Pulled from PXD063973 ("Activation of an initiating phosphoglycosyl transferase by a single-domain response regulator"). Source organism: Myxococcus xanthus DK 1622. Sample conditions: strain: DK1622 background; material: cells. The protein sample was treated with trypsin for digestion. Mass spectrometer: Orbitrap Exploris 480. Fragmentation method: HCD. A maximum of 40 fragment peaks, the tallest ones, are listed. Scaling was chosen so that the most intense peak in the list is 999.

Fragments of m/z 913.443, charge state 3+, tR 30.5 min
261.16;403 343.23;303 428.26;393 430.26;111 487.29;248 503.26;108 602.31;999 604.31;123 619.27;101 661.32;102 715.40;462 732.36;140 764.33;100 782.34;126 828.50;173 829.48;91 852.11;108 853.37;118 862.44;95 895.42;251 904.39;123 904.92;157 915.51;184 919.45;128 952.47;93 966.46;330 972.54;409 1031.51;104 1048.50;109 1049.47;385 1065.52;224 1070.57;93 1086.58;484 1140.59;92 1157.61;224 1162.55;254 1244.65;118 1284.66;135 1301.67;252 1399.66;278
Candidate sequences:
1) IFLDGDAYAVEDQGSANGSLIN[Deamidated]GSPVK | 99%
Elemental formula: C119H184N30O44 | Calculated monoisotopic mass: 2737.3083 Da | Bonds covered: 18 of 26 | Measured neutral mass: 2737.307 Da | Stretches of unproven order: I1-F2, L3-D6, E11-Q13, P25-K27
Peak identities: 261.16: b2 | 343.23: y3 | 430.26: y4 | 487.29: y5 | 602.31: y6 | 661.32: b6 | 715.40: y7 | 732.36: b7 | 828.50: y8 | 895.42: b8 | 915.51: y9 | 966.46: b9 | 972.54: y10 | 1065.52: b10 | 1086.58: y11 | 1140.59: y12-NH3 | 1157.61: y12 | 1244.65: y13 | 1284.66: y14-NH3 | 1301.67: y14